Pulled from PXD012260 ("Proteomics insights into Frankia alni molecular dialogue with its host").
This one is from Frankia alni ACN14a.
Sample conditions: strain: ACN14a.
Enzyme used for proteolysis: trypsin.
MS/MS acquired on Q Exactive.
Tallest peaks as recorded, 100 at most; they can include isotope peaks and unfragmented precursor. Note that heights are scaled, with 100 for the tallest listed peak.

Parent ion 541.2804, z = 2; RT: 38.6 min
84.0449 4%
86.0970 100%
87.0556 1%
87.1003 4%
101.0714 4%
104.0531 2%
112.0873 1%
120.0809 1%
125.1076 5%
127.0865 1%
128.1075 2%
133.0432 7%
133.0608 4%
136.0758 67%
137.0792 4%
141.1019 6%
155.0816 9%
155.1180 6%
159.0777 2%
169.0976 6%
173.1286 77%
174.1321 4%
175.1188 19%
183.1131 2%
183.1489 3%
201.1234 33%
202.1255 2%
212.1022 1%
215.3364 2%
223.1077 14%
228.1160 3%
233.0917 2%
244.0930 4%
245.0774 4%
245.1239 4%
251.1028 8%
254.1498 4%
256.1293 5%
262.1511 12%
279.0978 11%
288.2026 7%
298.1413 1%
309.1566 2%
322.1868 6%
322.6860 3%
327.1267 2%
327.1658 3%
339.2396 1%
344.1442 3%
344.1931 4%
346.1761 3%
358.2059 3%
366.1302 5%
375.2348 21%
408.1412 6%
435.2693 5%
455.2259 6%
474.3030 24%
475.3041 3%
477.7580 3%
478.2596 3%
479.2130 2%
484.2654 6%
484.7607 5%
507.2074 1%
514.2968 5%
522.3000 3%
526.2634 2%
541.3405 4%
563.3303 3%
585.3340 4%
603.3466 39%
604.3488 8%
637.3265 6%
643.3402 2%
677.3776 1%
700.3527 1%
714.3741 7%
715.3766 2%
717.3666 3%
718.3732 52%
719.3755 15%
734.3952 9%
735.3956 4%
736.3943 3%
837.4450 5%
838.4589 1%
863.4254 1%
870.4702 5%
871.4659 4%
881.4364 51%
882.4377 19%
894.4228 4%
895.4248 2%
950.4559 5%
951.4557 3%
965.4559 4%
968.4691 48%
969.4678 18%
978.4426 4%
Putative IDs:
1. LSYDEVISR, probability 99%
Formula: C47H76N12O17 | Precursor error: +1.0 ppm | Matched intensity: 76% | Bond coverage: 8 of 8 | From protein: Uridylate kinase (pyrH, Q0RBL9) | Residues: 184-192
Fragment ions:
imm(E-H2O): 84.0449
imm(L/I): 86.0970
imm(L/I) iso1: 87.1003
imm(R-NH3): 112.0873
imm(Y): 136.0758
imm(Y) iso1: 137.0792
a2: 173.1286
a2 iso1: 174.1321
y1: 175.1188
b2-H2O: 183.1131
b2: 201.1234
b2 iso1: 202.1255
int. SY-CO: 223.1077
int. SY-H2O: 233.0917
int. DE: 245.0774
y2-NH3: 245.1239
int. SY: 251.1028
y2: 262.1511
int. YD: 279.0978
int. DEV: 344.1442
b3-H2O: 346.1761
y3-NH3: 358.2059
int. SYD: 366.1302
y3: 375.2348
int. YDE: 408.1412
y4: 474.3030
y4 iso1: 475.3041
b4: 479.2130
int. YDEV: 507.2074
y5-H2O: 585.3340
y5: 603.3466
y5 iso1: 604.3488
y6: 718.3732
y6 iso1: 719.3755
y7-H2O: 863.4254
y7: 881.4364
y7 iso1: 882.4377
y8-H2O: 950.4559
y8-H2O iso1: 951.4557
y8: 968.4691
y8 iso1: 969.4678
Further peaks fit a co-eluting peptide: SIPASAQAC(cam)GNQFLR (3+, m/z 540.60): y2 288.2026, y3 435.2693, y4 563.3303, y5 677.3776, y6 734.3952, y7 894.4228, y8 965.4559